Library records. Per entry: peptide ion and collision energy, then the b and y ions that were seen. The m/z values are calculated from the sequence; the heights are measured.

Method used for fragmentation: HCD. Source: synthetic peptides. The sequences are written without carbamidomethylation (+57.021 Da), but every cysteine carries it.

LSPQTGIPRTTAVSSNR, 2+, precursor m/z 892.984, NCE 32
1610.850 33 <b16>
1088.581 14 <y10>
950.542 12 <b9>
836.442 44 <y16(2+)>
835.427 25 <y8>
792.926 100 <y15(2+)>
734.379 12 <y7>
697.388 20 <b7>
680.371 9 <y13(2+)>
633.331 24 <y6>
629.847 22 <y12(2+)>
601.336 16 <y11(2+)>
584.304 27 <b6>
562.294 15 <y5>
544.794 27 <y10(2+)>
463.226 22 <y4>
376.194 16 <y3>
201.123 28 <b2>
175.119 94 <y1>

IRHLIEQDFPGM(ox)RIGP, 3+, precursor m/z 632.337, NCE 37
1262.583 2 <y11>
1152.616 8 <b9>
1005.548 93 <b8>
890.470 12 <b15(2+)>
890.455 12 <y8>
805.417 2 <b13(2+)>
762.462 39 <b6>
743.387 100 <y7>
646.334 39 <y6>
633.419 58 <b5>
589.313 4 <y5>
576.812 3 <b9(2+)>
520.335 67 <b4>
503.277 50 <b8(2+)>
445.764 16 <b7(2+)>
442.277 7 <y4>
407.251 36 <b3>
381.735 26 <b6(2+)>
372.197 61 <y7(2+)>
317.213 9 <b5(2+)>
270.192 19 <b2>
260.671 13 <b4(2+)>
204.129 2 <b3(2+)>
173.092 14 <y2>
116.071 16 <y1>

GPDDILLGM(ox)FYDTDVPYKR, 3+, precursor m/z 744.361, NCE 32
1507.689 4 <y12>
1303.632 21 <y10>
1156.563 34 <y9>
1087.527 2 <y18(2+)>
993.500 53 <y8>
923.974 5 <y15(2+)>
878.473 33 <y7>
867.432 9 <y14(2+)>
810.890 14 <y13(2+)>
781.409 5 <b8>
777.425 17 <y6>
754.348 23 <y12(2+)>
725.837 4 <y11(2+)>
724.388 4 <b7>
662.398 50 <y5>
652.320 9 <y10(2+)>
611.304 8 <b6>
578.785 5 <y9(2+)>
563.330 100 <y4>
498.219 21 <b5>
497.254 3 <y8(2+)>
466.277 6 <y3>
439.740 5 <y7(2+)>
389.216 5 <y6(2+)>
385.135 48 <b4>
331.703 5 <y5(2+)>
303.214 5 <y2>
282.169 7 <y4(2+)>
270.108 24 <b3>
175.119 24 <y1>
155.081 11 <b2>

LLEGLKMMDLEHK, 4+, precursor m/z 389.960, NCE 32
1031.501 19 <y8>
903.406 83 <y7>
772.366 61 <y6>
665.828 33 <y11(2+)>
641.325 65 <y5>
601.307 42 <y10(2+)>
572.796 6 <y9(2+)>
526.298 50 <y4>
516.254 45 <y8(2+)>
452.207 8 <y7(2+)>
413.214 38 <y3>
401.207 1 <y10(3+)>
386.687 5 <y6(2+)>
321.166 5 <y5(2+)>
284.172 100 <y2>
263.653 25 <y4(2+)>
227.175 21 <b2>
147.113 36 <y1>
142.589 5 <y2(2+)>

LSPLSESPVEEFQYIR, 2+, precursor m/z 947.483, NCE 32
1483.706 51 <y12>
1396.674 25 <y11>
1267.632 53 <y10>
1180.600 100 <y9>
1083.547 11 <y8>
984.479 17 <y7>
855.436 20 <y6>
847.425 34 <y14(2+)>
726.393 17 <y5>
627.335 5 <b6>
579.325 7 <y4>
298.176 36 <b3>
288.203 13 <y2>
201.123 20 <b2>
175.119 40 <y1>